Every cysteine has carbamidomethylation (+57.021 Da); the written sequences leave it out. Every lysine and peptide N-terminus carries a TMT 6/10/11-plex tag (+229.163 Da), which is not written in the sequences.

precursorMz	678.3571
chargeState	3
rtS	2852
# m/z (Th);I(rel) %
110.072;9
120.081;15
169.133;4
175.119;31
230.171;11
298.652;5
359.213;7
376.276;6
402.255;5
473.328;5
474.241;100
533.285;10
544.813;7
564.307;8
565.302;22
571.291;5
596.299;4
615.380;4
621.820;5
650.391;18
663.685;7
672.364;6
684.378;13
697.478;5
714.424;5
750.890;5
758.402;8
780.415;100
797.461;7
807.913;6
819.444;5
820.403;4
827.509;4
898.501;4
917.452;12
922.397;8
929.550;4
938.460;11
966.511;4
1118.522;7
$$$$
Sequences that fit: unidentified
Precursor neutral mass: 2032.049 Da

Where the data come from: Organism of origin: Rattus norvegicus. Proteins were cut into peptides with trypsin. Data were collected with HCD fragmentation on Q Exactive HF.